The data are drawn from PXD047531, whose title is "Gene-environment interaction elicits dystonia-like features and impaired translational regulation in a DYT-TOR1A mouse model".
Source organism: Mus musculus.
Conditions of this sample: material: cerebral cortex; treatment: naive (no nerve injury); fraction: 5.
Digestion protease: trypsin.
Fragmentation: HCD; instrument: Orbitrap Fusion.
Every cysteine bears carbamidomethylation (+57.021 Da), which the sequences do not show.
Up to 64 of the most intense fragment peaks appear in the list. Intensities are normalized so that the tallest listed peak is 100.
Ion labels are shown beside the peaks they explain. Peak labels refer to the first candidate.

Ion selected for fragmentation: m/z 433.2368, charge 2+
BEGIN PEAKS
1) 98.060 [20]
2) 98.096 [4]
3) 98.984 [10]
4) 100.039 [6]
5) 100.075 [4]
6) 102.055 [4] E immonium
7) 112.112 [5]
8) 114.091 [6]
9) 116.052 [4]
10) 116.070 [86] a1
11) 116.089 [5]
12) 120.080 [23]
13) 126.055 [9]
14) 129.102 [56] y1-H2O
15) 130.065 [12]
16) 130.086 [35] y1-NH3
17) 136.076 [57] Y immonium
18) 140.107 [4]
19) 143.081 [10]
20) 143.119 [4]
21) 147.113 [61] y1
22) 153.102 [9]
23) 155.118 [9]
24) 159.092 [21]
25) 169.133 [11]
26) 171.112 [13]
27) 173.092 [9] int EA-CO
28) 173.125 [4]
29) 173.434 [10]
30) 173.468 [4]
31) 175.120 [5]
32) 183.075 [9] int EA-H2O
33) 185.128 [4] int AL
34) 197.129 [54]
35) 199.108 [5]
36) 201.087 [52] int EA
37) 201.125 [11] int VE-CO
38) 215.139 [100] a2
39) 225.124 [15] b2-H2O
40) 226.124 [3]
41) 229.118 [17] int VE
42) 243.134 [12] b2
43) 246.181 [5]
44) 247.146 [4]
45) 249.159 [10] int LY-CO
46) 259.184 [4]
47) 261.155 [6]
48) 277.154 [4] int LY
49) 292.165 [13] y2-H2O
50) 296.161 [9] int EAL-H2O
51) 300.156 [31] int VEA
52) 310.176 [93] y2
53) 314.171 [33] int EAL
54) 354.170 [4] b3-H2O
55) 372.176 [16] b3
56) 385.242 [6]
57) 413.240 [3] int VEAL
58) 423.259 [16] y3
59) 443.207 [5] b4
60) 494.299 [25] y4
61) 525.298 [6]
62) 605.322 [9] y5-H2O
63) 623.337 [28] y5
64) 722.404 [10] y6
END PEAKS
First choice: (ac)-TVEALYK, 90%
Mods: acetylation on the N-terminus; Chemical formula: C40H64N8O13; Theoretical neutral mass: 864.4593 Da; Error: -0.3 ppm; Order taken from the database: none